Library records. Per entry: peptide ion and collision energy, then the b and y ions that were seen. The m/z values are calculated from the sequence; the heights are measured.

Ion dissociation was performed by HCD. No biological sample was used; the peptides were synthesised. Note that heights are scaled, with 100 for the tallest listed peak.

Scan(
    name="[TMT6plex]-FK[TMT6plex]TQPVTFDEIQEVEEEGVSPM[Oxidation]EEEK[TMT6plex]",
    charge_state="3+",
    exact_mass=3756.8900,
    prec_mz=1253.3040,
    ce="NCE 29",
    peaks={376.276: (17, "y1"), 482.305: (6, "b4^2+"), 504.249: (21, "y6^2+"), 505.318: (10, "y2"), 530.831: (2, "b5^2+"), 547.766: (7, "y7^2+"), 580.366: (14, "b6^2+"), 630.889: (10, "b7^2+"), 634.361: (10, "y3"), 704.424: (6, "b8^2+"), 734.497: (2, "b2"), 761.937: (42, "b9^2+"), 763.404: (8, "y4"), 826.458: (70, "b10^2+"), 835.544: (6, "b3"), 883.000: (38, "b11^2+"), 910.439: (3, "y5"), 947.030: (57, "b12^2+"), 963.603: (26, "b4"), 1007.492: (56, "y6"), 1011.551: (100, "b13^2+"), 1061.085: (47, "b14^2+"), 1094.524: (71, "y7"), 1125.607: (42, "b15^2+"), 1159.724: (13, "b6"), 1190.128: (35, "b16^2+"), 1193.592: (12, "y8"), 1250.614: (37, "y9"), 1254.649: (33, "b17^2+"), 1260.772: (7, "b7"), 1283.160: (37, "b18^2+"), 1332.694: (21, "b19^2+"), 1376.210: (14, "b20^2+"), 1379.656: (15, "y10"), 1407.840: (3, "b8"), 1508.699: (14, "y11"), 1522.867: (8, "b9"), 1637.741: (16, "y12"), 1651.910: (10, "b10"), 1764.994: (13, "b11"), 1893.052: (5, "b12")}
)

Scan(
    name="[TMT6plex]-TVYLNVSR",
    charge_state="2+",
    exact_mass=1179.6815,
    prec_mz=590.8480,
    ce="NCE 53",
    peaks={175.119: (70, "y1"), 262.151: (16, "y2"), 331.218: (90, "b1"), 361.219: (7, "y3"), 430.286: (100, "b2"), 475.262: (5, "y4"), 588.346: (4, "y5"), 593.350: (67, "b3"), 706.434: (12, "b4"), 751.410: (4, "y6"), 820.477: (4, "b5")}
)

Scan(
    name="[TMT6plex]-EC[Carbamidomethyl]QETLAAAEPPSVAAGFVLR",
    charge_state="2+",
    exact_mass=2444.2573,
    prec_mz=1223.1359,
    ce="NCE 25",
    peaks={175.119: (7, "y1"), 359.213: (6, "b1"), 591.361: (2, "y5"), 647.302: (4, "b3"), 662.398: (3, "y6"), 733.436: (6, "y7"), 776.345: (11, "b4"), 877.392: (9, "b5"), 990.476: (20, "b6"), 1016.589: (3, "y10"), 1061.513: (27, "b7"), 1113.641: (100, "y11"), 1132.551: (27, "b8"), 1203.588: (20, "b9"), 1242.684: (16, "y12"), 1313.721: (17, "y13"), 1332.630: (84, "b10"), 1384.758: (16, "y14"), 1455.795: (14, "y15"), 1568.880: (5, "y16"), 1669.927: (4, "y17")}
)

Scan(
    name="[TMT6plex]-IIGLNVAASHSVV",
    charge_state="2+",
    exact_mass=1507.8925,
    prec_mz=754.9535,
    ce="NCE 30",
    peaks={343.254: (10, "b1"), 441.246: (14, "y4"), 456.338: (4, "b2"), 513.360: (1, "b3"), 528.278: (10, "y5"), 599.315: (4, "y6"), 603.364: (31, "b10^2+"), 626.444: (4, "b4"), 646.880: (100, "b11^2+"), 670.352: (3, "y7"), 696.414: (37, "b12^2+"), 740.487: (10, "b5"), 839.555: (11, "b6"), 910.592: (15, "b7"), 981.629: (20, "b8"), 1068.661: (27, "b9"), 1166.653: (3, "y12")}
)

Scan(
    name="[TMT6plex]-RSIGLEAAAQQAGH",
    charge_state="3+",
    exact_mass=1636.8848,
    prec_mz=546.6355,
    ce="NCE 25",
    peaks={156.077: (55, "y1"), 213.098: (33, "y2"), 284.135: (13, "y3"), 377.186: (2, "y8^2+"), 412.194: (4, "y4"), 443.271: (15, "b6^2+"), 478.790: (8, "b7^2+"), 514.309: (16, "b8^2+"), 540.253: (2, "y5"), 549.827: (19, "b9^2+"), 611.290: (5, "y6"), 613.856: (26, "b10^2+"), 677.886: (47, "b11^2+"), 682.327: (4, "y7"), 713.404: (48, "b12^2+"), 741.915: (100, "b13^2+"), 753.364: (7, "y8"), 885.536: (2, "b6"), 1098.647: (2, "b9")}
)

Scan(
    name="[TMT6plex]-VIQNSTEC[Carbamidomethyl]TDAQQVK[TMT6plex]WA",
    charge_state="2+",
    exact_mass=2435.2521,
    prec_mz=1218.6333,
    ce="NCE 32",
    peaks={329.239: (70, "b1"), 442.323: (51, "b2"), 570.381: (40, "b3"), 633.392: (71, "y3"), 684.424: (25, "b4"), 732.461: (28, "y4"), 771.456: (19, "b5"), 860.519: (20, "y5"), 872.504: (14, "b6"), 988.578: (11, "y6"), 1001.547: (21, "b7"), 1054.518: (5, "y16^2+"), 1059.615: (53, "y7"), 1081.070: (100, "b15^2+"), 1161.577: (8, "b8"), 1174.109: (40, "b16^2+"), 1262.625: (4, "b9"), 1275.689: (8, "y9"), 1377.652: (27, "b10"), 1435.720: (10, "y10"), 1704.806: (5, "b13")}
)

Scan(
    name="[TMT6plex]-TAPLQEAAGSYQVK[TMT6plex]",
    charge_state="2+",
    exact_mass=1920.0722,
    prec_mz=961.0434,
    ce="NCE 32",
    peaks={331.218: (50, "b1"), 376.276: (77, "y1"), 402.255: (100, "b2"), 475.344: (27, "y2"), 499.308: (5, "b3"), 603.403: (23, "y3"), 612.392: (23, "b4"), 740.450: (23, "b5"), 760.420: (5, "y12^2+"), 766.466: (18, "y4"), 795.938: (5, "y13^2+"), 853.498: (14, "y5"), 869.493: (32, "b6"), 910.520: (41, "y6"), 940.530: (23, "b7"), 981.557: (32, "y7"), 1011.567: (18, "b8"), 1052.594: (32, "y8"), 1068.589: (9, "b9"), 1155.621: (9, "b10"), 1181.636: (23, "y9"), 1309.695: (14, "y10"), 1318.684: (9, "b11"), 1422.779: (5, "y11"), 1446.743: (14, "b12"), 1519.832: (50, "y12"), 1545.811: (14, "b13"), 1590.869: (9, "y13")}
)

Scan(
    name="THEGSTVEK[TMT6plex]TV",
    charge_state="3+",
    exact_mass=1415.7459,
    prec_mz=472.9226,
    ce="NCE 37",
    peaks={110.071: (69, "immonium H"), 118.086: (20, "y1"), 219.134: (43, "y2"), 239.114: (100, "b2"), 368.156: (36, "b3"), 425.178: (21, "b4"), 512.210: (19, "b5"), 576.392: (52, "y3"), 599.817: (14, "b9^2+"), 613.258: (35, "b6"), 705.434: (55, "y4")}
)

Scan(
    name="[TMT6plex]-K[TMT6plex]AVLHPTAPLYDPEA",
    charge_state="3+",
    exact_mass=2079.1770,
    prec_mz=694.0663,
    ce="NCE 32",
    peaks={219.098: (8, "y2"), 294.218: (3, "b1^2+"), 316.150: (87, "y3"), 329.736: (1, "b2^2+"), 379.270: (6, "b3^2+"), 431.177: (10, "y4"), 435.812: (21, "b4^2+"), 504.342: (100, "b5^2+"), 552.868: (7, "b6^2+"), 587.428: (7, "b1"), 603.392: (28, "b7^2+"), 638.911: (51, "b8^2+"), 658.465: (2, "b2"), 687.437: (6, "b9^2+"), 743.979: (20, "b10^2+"), 757.534: (9, "b3"), 825.511: (5, "b11^2+"), 870.618: (19, "b4"), 883.024: (40, "b12^2+"), 1007.677: (26, "b5"), 1205.777: (1, "b7"), 1276.814: (2, "b8")}
)

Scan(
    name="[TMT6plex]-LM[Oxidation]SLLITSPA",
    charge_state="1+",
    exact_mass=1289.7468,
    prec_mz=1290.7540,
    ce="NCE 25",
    peaks={187.108: (1, "y2"), 343.254: (5, "b1"), 490.290: (6, "b2"), 577.322: (6, "b3"), 690.406: (29, "b4"), 803.490: (57, "b5"), 916.574: (100, "b6"), 948.507: (1, "y9"), 1017.622: (60, "b7"), 1104.654: (86, "b8"), 1201.706: (1, "b9")}
)